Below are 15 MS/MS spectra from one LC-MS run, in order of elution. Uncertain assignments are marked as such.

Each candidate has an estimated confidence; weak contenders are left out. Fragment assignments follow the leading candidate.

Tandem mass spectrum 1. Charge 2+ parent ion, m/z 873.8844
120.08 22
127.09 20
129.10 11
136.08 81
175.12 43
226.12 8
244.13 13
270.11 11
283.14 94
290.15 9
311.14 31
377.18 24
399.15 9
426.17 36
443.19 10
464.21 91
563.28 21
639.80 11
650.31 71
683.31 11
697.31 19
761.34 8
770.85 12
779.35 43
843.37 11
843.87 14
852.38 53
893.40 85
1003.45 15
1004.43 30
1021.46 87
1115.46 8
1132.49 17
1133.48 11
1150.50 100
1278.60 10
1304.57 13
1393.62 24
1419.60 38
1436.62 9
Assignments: no ion series assigned
Putative IDs: unassigned
Observed mass: 1745.754 Da

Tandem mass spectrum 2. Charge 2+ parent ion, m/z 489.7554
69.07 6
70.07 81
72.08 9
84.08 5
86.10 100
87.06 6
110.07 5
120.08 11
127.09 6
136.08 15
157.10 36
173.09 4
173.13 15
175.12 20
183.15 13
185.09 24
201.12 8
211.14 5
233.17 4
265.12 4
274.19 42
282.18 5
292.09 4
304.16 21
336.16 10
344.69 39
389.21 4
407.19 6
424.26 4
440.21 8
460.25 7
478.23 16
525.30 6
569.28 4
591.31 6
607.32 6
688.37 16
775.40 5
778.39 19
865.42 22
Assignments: imm L/I (86.10); y2 (274.19); y8 (865.42); y5(2+) (304.16); y1 (175.12); y7 (778.39); a2 (173.13); imm F (120.08); imm V (72.08); b2 (201.12); y4 (460.25); y5 (607.32); imm N (87.06); y3 (389.21)
Putative IDs:
#1 ISGNFADVR (confident, 99%)
Error: +3.3 ppm
Backbone bonds with an ion: 7 of 8
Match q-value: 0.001
Protein match: O-phosphoserine--tRNA(Cys) ligase (sepS, Q6LZE1)
Observed mass: 977.496 Da

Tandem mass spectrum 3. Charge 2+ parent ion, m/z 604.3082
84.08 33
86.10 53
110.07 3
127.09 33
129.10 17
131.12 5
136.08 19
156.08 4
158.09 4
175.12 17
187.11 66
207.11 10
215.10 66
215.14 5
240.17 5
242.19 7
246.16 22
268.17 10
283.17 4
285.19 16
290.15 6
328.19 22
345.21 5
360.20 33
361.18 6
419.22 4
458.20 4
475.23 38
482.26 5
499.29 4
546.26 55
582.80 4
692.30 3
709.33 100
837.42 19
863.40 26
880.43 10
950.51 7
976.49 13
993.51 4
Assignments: y6 (709.33); b2 (215.10); a2 (187.11); y5 (546.26); imm L/I (86.10); y4 (475.23); y3 (360.20); y7-NH3 (863.40); y2 (246.16); b3 (328.19); imm Y (136.08); y1 (175.12); LK[Carbamyl] internal (285.19); y8-NH3 (976.49); y7 (880.43); b4-NH3 (482.26); y8 (993.51); b4 (499.29); y4-NH3 (458.20); y1-NH3 (158.09); y6-NH3 (692.30)
Putative IDs:
#1 DVLK[Carbamyl]YADNAR (probable, 90%)
Error: +2.1 ppm
Backbone bonds with an ion: 8 of 9
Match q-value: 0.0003
Protein match: Small ribosomal subunit protein eS4 (rps4e, P62428)
Observed mass: 1206.602 Da

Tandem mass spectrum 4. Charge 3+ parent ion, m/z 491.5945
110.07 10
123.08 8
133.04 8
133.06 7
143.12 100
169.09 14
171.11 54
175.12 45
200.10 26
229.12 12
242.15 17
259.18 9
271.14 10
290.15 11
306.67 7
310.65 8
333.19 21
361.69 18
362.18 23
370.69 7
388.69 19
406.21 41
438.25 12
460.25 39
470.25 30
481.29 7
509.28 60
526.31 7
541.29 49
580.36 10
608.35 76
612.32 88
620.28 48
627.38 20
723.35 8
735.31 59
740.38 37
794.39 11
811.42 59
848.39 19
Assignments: b6-NH3 (608.35); b5-NH3 (509.28); y6 (735.31); y5 (620.28); y1 (175.12); y4 (460.25); y7 (848.39); AAV internal (242.15); b4-NH3 (438.25); y2 (290.15); imm C(cam) (133.04); y5(2+) (310.65); b5 (526.31)
Putative IDs:
#1 [Carbamyl]-RIAAAVLDC[Carbamidomethyl]GIDR (probable, 85%)
Error: +3.5 ppm
Backbone bonds with an ion: 7 of 12
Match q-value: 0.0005
Protein match: Large ribosomal subunit protein eL19 (rpl19e, A0A2L1CC59)
Observed mass: 1471.762 Da

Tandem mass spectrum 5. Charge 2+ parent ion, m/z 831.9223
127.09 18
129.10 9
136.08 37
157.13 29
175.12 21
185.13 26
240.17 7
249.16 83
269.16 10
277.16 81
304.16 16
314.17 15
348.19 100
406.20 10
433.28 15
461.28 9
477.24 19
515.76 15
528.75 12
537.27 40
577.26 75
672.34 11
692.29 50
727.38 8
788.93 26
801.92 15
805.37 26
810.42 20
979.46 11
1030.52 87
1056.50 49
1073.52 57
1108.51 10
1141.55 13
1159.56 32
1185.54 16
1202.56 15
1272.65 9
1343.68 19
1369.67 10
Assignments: no ion series assigned
Putative IDs: no confident match
Observed mass: 1661.830 Da

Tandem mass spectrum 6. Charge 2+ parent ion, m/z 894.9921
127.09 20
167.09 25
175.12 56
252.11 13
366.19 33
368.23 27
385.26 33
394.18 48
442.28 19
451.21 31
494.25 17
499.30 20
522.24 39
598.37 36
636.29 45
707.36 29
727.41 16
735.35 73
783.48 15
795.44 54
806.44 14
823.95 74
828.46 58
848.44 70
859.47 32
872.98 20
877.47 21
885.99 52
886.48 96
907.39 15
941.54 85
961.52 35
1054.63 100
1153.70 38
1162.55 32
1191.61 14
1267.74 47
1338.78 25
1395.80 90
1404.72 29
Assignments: no ion series assigned
Putative IDs: unassigned
Observed mass: 1787.970 Da

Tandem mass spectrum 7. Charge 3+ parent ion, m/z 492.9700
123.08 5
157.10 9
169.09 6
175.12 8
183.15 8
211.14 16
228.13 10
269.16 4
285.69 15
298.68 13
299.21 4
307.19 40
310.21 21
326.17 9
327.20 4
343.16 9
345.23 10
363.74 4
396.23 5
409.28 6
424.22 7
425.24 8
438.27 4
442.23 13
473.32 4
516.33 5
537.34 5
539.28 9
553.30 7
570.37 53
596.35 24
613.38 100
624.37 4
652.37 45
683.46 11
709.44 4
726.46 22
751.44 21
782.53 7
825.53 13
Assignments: y5 (613.38); b7 (652.37); y5(2+) (307.19); y5-NH3 (596.35); y6 (726.46); PLV internal (310.21); b8 (751.44); PL internal (211.14); y5-NH3(2+) (298.68); b5 (442.23); y7 (825.53); y3 (345.23); b3 (228.13); DPL internal (326.17); GAVD internal (343.16); b6 (539.28); b2 (157.10); y1 (175.12); PL-CO internal (183.15); VDPL internal (425.24); b5-H2O (424.22); y4 (516.33); PK[Carbamyl] internal (269.16); y6(2+) (363.74); y6-NH3 (709.44); a4 (299.21); b4 (327.20); a7 (624.37)
Putative IDs:
#1 VGAVDPLVIPK[Carbamyl]VAR (probable, 90%)
Error: +3.9 ppm
Backbone bonds with an ion: 11 of 13
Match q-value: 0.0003
Protein match: (5-formylfuran-3-yl)methyl phosphate synthase (mfnB, Q6LZC1)
Observed mass: 1475.888 Da

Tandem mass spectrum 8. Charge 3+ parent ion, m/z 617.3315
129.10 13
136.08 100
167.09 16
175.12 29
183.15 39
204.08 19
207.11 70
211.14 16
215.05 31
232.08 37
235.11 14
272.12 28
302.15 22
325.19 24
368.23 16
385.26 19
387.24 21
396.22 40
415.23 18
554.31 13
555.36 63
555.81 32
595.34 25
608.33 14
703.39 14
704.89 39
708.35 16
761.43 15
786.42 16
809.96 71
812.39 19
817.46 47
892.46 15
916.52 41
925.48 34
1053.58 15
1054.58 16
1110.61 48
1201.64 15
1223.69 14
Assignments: y14(2+) (809.96); y5 (555.36); y9 (1110.61); y7 (817.46); y8 (916.52); PINA internal (396.22); PI-CO internal (183.15); y12(2+) (704.89); b2 (232.08); y9(2+) (555.81); y1 (175.12); PIN internal (325.19); a2 (204.08); y3 (385.26); y3-NH3 (368.23); PI internal (211.14); y13(2+) (761.43); y10 (1223.69); PINAIH[Carbamidomethyl] internal (703.39); IH[Carbamidomethyl]VF internal (554.31)
Putative IDs:
#1 AC[Carbamidomethyl]PINAIH[Carbamidomethyl]VFDGIPIR (probable, 90%)
Error: +3.1 ppm
Backbone bonds with an ion: 10 of 15
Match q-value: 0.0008
Observed mass: 1848.973 Da

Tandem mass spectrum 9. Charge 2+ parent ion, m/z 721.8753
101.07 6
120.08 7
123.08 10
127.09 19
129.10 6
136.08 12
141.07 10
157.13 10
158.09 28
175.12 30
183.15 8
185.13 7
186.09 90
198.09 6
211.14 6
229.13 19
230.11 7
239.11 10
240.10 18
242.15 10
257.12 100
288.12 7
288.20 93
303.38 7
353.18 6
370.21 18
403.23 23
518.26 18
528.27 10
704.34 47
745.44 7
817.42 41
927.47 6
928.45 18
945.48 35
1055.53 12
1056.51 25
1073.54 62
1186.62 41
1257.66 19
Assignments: b3 (257.12); y2 (288.20); b2 (186.09); y8 (1073.54); y5 (704.34); y9 (1186.62); y6 (817.42); y7 (945.48); y1 (175.12); a2 (158.09); y8-NH3 (1056.51); y3 (403.23); a3 (229.13); y10 (1257.66); b3-NH3 (240.10); b4 (370.21); y7-NH3 (928.45); y4 (518.26); y8-H2O (1055.53); y8-H2O(2+) (528.27); AI-CO internal (157.13); IQ internal (242.15); b3-H2O (239.11); AI internal (185.13); y7-H2O (927.47); b4-NH3 (353.18); imm Q (101.07)
Putative IDs:
#1 NAAIQQLWDDIR (confident, 99%)
Error: +3.2 ppm
Backbone bonds with an ion: 10 of 11
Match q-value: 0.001
Observed mass: 1441.736 Da

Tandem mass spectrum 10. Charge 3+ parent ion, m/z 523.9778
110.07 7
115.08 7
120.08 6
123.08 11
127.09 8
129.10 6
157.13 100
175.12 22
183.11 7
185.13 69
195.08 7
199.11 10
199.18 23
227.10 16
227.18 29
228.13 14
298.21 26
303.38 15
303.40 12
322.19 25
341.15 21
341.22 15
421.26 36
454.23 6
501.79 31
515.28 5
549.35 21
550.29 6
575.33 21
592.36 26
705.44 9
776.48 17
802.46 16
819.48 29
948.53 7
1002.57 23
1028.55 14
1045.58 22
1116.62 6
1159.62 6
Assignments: a2 (157.13); b2 (185.13); y3 (421.26); y6 (819.48); IL internal (227.18); b3 (298.21); y4 (592.36); y2 (322.19); IL-CO internal (199.18); y8 (1045.58); y1 (175.12); b10(2+) (575.33); NPE internal (341.15); y6-NH3 (802.46); PE internal (227.10); LLN internal (341.22); LN internal (228.13); y8-NH3 (1028.55); PE-CO internal (199.11); y5 (705.44); y7 (948.53); y9 (1159.62); LNPE internal (454.23); imm F (120.08)
Putative IDs:
#1 AILLNPENIK[Carbamyl]VFR (probable, 90%)
Error: +4.9 ppm
Backbone bonds with an ion: 11 of 12
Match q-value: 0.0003
Observed mass: 1568.912 Da

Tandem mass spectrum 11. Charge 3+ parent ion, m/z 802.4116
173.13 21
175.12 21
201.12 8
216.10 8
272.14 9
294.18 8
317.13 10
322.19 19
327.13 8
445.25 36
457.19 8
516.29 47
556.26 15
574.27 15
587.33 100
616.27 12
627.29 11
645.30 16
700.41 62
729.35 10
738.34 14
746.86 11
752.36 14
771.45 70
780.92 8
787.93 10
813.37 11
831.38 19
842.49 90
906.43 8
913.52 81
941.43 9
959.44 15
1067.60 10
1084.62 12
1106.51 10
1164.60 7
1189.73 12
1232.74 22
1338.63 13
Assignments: y6 (587.33); y9 (842.49); y10 (913.52); y8 (771.45); y7 (700.41); y5 (516.29); y4 (445.25); y1 (175.12); b8 (831.38); b7 (645.30); b6 (574.27); b10 (959.44); b6-H2O (556.26); b14-NH3(2+) (738.34); y11 (1084.62); b14(2+) (746.86); b8-H2O (813.37); b7-H2O (627.29); C[Carbamidomethyl]GV internal (317.13); b11 (1106.51); y11-NH3 (1067.60); b10-H2O (941.43); y2-NH3 (272.14); b5-H2O (457.19); SQ internal (216.10)
Putative IDs:
#1 VGTC[Carbamidomethyl]GVAWGAFSQK[Carbamyl]AAAIAAGVNR (probable, 90%)
Error: +2.5 ppm
Backbone bonds with an ion: 14 of 23
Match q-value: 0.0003
Protein match: Acetyl-CoA decarbonylase/synthase complex subunit alpha (cdhA, A0A2L1C7U5)
Observed mass: 2404.213 Da

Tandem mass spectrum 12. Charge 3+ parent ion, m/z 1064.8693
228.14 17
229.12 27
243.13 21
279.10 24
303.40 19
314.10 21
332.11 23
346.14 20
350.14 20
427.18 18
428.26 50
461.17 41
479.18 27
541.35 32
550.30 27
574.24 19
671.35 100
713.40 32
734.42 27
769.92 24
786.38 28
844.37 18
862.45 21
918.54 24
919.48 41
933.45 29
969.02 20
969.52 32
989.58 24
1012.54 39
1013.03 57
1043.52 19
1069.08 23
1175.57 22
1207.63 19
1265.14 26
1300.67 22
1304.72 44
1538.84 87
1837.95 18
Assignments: y14 (1538.84); y19(2+) isotope (1013.03); y12 (1304.72); y17(2+) (919.48); b4-H2O (461.17); y19(2+) (1012.54); y18(2+) isotope (969.52); DL internal (229.12); b4 (479.18); y4 (550.30); y6 (734.42); y23(2+) (1265.14); YD internal (279.10); y14(2+) (769.92); y8 (918.54); y9 (989.58); y20(2+) (1069.08); y24(2+) (1300.67); y18(2+) (969.02); b3-H2O (346.14); AYD internal (350.14); y22(2+) (1207.63); y17 (1837.95); NL internal (228.14)
Putative IDs:
#1 EAYDLADYNLSVGNQPHSEVAALAIFLDR at M+1 (confident, 99%)
Backbone bonds with an ion: 14 of 28
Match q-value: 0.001
Protein match: tRNA (cytidine(56)-2'-O)-methyltransferase (MMP1425, Q6LXC7)
Observed mass: 3191.586 Da (M+1 peak)

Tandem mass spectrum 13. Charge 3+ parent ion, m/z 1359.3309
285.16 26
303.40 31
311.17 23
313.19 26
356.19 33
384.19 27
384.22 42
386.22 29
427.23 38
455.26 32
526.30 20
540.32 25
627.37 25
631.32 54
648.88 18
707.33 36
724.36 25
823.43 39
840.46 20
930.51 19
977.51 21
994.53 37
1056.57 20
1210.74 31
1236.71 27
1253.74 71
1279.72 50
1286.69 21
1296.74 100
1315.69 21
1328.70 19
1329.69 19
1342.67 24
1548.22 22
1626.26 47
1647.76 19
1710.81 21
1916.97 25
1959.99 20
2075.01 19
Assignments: b5 (384.22); b6 (455.26); b4 (313.19); y15 (1916.97); b11 (840.46); b7 (526.30)
Putative IDs:
#1 AAVAAAASGIGVC[Carbamidomethyl]M[Oxidation]ATGNS[Formyl]NAGVNGWYLSQILHKEYHSR (unlikely, 15%)
#2 AAVAAAASGIGVC[Carbamidomethyl]M[Oxidation]AT[Formyl]GNSNAGVNGWYLSQILHKEYHSR (unlikely, 10%)
Observed mass: 4074.971 Da

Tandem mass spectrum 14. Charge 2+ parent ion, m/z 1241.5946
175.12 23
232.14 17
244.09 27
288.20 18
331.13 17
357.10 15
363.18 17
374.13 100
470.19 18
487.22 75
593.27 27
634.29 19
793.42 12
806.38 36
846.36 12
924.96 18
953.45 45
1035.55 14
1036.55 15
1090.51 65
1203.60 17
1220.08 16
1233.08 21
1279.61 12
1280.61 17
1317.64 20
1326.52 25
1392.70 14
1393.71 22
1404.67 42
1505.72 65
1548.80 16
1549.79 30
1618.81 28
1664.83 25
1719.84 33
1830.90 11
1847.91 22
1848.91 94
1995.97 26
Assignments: b3 (374.13); y16 (1848.91); b4 (487.22); y13 (1505.72); y9 (1090.51); y8 (953.45); y12 (1404.67); y7 (806.38); y15 (1719.84); y14 (1618.81); y5 (593.27); NE internal (244.09); y17 (1995.97); y1 (175.12); p-NH3(2+) (1233.08); y11 (1317.64); y16(2+) (924.96); b4-NH3 (470.19); y3 (363.18); y2 (232.14); y10 (1203.60); b3-NH3 (357.10); b7-H2O (846.36); y16-H2O (1830.90)
Putative IDs:
#1 [Carbamyl]-SNELFETLTSNIHFNVTEMGR (probable, 85%)
Error: +6.1 ppm
Backbone bonds with an ion: 16 of 20
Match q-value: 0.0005
Observed mass: 2481.175 Da

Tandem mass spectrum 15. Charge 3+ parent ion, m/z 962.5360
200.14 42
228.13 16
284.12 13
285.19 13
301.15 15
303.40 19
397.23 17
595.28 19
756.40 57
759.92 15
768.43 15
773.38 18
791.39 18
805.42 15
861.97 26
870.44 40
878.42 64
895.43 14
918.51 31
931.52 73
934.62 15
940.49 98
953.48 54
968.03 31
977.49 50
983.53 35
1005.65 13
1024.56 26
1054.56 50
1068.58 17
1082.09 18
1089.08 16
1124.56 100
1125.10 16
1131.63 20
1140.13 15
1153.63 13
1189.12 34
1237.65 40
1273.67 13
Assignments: y10 (1124.56); y8 (878.42); y16-H2O(2+) (953.48); y9 (977.49); y11 (1237.65); y7 (791.39); y7-H2O (773.38)
Putative IDs:
#1 IKLRPLVAAEK[hydroxyisobutyryl]DDLLFVSSEESAIR (unlikely, 30%)
#2 IK[hydroxyisobutyryl]LRPLVAAEKDDLLFVSSEESAIR (unlikely, 5%)
Observed mass: 2884.586 Da

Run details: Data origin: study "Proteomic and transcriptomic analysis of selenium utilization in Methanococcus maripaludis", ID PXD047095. The analysed material came from Methanococcus maripaludis. The study asks which genes and proteins of the methanogenic archaeon Methanococcus maripaludis respond to selenium supply. Five replicate cultures grown with selenite (culture 0) were serially passaged eight times in selenium-free medium (cultures 1 to 8), and the proteome and transcriptome of selenium-adequate and selenium-depleted cells were compared. Selenium sources and putative transporter mutants were further tested with a reporter strain. Sample conditions: strain: JJ (DSM 2067); genome: CP026606; material: cells; medium: McSe medium. Digestion protease: trypsin. Setup: Q Exactive, HCD.